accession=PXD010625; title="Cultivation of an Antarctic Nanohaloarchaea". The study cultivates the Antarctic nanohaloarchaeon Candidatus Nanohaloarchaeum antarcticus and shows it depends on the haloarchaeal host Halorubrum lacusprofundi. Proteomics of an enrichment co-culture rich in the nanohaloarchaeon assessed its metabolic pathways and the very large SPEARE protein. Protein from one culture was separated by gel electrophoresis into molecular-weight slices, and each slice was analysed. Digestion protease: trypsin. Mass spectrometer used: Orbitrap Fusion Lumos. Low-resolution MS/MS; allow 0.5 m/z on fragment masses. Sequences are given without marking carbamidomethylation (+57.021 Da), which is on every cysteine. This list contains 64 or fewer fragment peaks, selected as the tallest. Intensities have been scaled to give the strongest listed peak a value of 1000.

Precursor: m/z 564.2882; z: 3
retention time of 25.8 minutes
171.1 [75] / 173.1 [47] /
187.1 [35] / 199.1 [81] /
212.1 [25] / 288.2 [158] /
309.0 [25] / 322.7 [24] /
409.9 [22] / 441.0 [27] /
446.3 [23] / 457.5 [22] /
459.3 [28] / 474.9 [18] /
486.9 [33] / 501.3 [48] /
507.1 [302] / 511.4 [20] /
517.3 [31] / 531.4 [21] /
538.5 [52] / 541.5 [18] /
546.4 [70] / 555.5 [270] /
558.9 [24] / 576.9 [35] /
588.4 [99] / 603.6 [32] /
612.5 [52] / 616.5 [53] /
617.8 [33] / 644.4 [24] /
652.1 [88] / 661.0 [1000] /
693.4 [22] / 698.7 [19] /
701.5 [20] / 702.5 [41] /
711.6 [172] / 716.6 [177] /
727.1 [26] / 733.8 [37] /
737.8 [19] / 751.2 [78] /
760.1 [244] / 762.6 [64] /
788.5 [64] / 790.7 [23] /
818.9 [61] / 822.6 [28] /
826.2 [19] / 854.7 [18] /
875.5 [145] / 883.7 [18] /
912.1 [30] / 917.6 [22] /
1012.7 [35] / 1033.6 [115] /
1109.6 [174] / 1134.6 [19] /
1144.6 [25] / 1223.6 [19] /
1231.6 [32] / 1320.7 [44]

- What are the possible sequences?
  ATPTPNPHSSLGAGDLR
Certainty: high, 99%

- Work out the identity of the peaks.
  y13^2: 661.0
y10^2 or y15^3: 507.1
y11^2: 555.5
y15^2: 760.1
y11: 1109.6
y14^2: 711.6
y2: 288.2
y9: 875.5
y6: 588.4
y13-H2O^2: 652.1
y11-H2O^2: 546.4
y8: 788.5
b13^2: 616.5
y12^2: 612.5
b2: 173.1
y13: 1320.7
y10: 1012.7
b10-H2O^2: 486.9
b13: 1231.6
b15-H2O^2: 693.4
y5: 531.4
y7: 701.5
y12: 1223.6